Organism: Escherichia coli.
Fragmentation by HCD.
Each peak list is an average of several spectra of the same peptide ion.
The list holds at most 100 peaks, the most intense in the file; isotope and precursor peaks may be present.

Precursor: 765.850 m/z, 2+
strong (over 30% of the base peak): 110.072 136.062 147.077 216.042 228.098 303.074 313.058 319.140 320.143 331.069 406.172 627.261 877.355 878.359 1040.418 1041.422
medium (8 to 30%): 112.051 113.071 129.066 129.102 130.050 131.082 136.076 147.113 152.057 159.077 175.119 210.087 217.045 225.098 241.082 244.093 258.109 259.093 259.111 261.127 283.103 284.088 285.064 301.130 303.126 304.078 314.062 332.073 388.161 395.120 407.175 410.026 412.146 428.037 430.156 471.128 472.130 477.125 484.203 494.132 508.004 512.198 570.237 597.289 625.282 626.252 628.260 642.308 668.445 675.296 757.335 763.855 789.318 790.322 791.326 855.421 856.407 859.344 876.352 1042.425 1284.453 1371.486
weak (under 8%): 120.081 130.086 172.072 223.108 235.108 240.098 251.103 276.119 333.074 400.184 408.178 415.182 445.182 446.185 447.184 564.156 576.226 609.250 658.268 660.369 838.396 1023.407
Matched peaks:
y1 147.08
y2 276.12
y5 576.23
y6 675.30
b4 415.18
b6 642.31
b7 757.34
b8 856.41
y1-18 129.07
y1-17 130.05
y2-18 258.11
y2-17 259.09
y4-17 430.16
y6-17 658.27
b5-17 512.20
b6-17 625.28
b8-18 838.40
Top hit: LGEDNIN[Deamidated]VVEGNEQ
Est. probability: 0.85
Mods: deamidation on N7
Monoisotopic mass: 1529.6845 Da
Explained intensity: 13%
Bond coverage: 7 of 13